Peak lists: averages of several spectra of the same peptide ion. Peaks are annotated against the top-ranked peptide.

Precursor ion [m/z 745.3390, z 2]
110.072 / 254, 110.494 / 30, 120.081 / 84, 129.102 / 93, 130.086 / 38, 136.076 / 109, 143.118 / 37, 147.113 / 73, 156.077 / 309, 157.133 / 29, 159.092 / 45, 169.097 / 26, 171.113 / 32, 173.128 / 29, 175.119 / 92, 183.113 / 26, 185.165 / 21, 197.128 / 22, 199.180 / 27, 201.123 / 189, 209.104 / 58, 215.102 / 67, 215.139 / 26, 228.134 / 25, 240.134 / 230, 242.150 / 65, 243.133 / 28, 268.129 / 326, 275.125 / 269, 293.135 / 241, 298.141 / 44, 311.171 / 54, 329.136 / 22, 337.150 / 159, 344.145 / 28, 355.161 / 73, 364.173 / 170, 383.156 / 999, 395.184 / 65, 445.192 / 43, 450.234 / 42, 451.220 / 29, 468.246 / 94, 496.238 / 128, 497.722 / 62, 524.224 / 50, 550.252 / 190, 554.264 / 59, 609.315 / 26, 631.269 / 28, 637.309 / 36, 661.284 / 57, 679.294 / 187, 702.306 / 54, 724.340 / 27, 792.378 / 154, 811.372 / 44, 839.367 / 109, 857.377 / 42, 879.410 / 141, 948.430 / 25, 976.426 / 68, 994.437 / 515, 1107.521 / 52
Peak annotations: 383.156 is b4, 994.437 is y8, 268.129 is b3, 156.077 is y1, 275.125 is y2-18, 110.072 is imm. H, 293.135 is y2, 240.134 is a3, 550.252 is y4, 201.123 is internal-SI, 679.294 is y5, 364.173 is y3, 792.378 is y6, 879.410 is y7, 496.238 is b5, 468.246 is a5, 355.161 is a4, 976.426 is y8-18, 215.102 is internal-VD, 395.184 is internal-WAH, 497.722 is y8(2+), 554.264 is y9(2+), 209.104 is internal-AH, 661.284 is y5-18, 1107.521 is y9, 524.224 is internal-EWAH, 159.092 is imm. W, 445.192 is internal-N[Deamidated]SIE, 173.128 is internal-SI-28, 344.145 is internal-DLN[Deamidated], 243.133 is internal-IE, 215.139 is internal-IE-28, 183.113 is internal-SI-18
Hits:
  Q[Gln->pyro-Glu]GVDLN[Deamidated]SIEWAHH (confident)
Mods: cyclisation to pyroglutamate on Q1 and deamidation on N6; Theoretical neutral mass: 1488.6634 Da; Backbone bonds with an ion: 10 of 12; From protein: Cysteine desulfurase IscS (iscS, P0A6B7); Stretches of unproven order: Q1-V3

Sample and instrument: Source organism: Escherichia coli. For these spectra the fragmentation method was HCD.